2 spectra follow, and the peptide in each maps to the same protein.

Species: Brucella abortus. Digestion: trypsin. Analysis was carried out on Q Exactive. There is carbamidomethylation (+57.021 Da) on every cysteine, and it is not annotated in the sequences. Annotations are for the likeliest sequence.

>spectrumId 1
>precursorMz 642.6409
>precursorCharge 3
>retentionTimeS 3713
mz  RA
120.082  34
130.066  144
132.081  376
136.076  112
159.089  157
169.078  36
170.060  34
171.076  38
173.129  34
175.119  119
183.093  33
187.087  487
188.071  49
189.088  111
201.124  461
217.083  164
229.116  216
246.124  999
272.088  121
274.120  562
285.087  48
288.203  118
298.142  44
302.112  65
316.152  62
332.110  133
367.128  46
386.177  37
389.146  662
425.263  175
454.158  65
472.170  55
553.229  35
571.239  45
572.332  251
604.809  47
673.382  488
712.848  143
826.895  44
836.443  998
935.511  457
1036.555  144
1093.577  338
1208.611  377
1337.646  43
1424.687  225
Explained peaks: 246.124 [a2] | 836.443 [y6] | 389.146 [b3] | 274.120 [b2] | 673.382 [y5] | 201.124 [internal IS] | 935.511 [y7] | 1208.611 [y10] | 1093.577 [y9] | 572.332 [y4] | 1424.687 [y12] | 425.263 [y3] | 217.083 [internal SE] | 159.089 [imm. W] | 1036.555 [y8] | 712.848 [y12^2] | 332.110 [internal SED] | 175.119 [y1] | 288.203 [y2] | 136.076 [imm. Y] | 189.088 [internal SE-CO] | 302.112 [internal WD] | 316.152 [internal DIS] | 604.809 [y10^2] | 826.895 [y14^2] | 298.142 [internal DIS-H2O] | 1337.646 [y11] | 120.082 [imm. F] | 173.129 [internal IS-CO]
Peptide call: SWDISEDGTVYTFHLR (99%)

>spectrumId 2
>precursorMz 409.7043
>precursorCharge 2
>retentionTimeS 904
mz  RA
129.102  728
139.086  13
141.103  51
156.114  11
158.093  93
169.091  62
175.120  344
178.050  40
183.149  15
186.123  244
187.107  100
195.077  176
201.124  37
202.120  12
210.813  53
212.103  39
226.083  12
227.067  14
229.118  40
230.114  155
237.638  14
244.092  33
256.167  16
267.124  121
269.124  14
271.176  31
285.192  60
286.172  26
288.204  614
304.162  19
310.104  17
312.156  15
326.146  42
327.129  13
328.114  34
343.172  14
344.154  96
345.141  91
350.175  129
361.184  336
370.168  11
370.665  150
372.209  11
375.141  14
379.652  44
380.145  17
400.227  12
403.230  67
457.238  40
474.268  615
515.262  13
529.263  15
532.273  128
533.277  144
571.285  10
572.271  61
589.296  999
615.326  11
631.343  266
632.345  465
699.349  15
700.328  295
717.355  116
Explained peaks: 589.296 [y5] | 474.268 [y4] | 175.120 [y1] | 361.184 [y3] | 700.328 [y6-NH3] | 230.114 [b2] | 350.175 [y6-H2O^2] | 717.355 [y6] | 344.154 [y3-NH3] | 158.093 [y1-NH3] | 345.141 [b3] | 572.271 [y5-NH3] | 229.118 [internal DL] | 457.238 [y4-NH3] | 212.103 [b2-H2O] | 201.124 [internal DL-CO] | 328.114 [b3-NH3] | 244.092 [internal QD] | 304.162 [y2] | 699.349 [y6-H2O] | 343.172 [y3-H2O] | 237.638 [y4^2] | 327.129 [b3-H2O] | 202.120 [a2] | 571.285 [y5-H2O]
Peptide call: TQDLGER (99%)
Likely co-fragmented peptide: GKVEDLR, 2+, precursor 408.73. Ions: 186.123 [b2] | 285.192 [b3] | 288.204 [y2] | 403.230 [y3] | 529.263 [b5] | 532.273 [y4] | 631.343 [y5]

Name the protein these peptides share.
Oligopeptide ABC transporter, periplasmic oligopeptide-binding protein (BruAb2_0684, Q577U3).

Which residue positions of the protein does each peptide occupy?
SWDISEDGTVYTFHLR (73-88), TQDLGER (466-472).

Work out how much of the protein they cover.
The coverage comes to 23 of 525 residues, or 4%.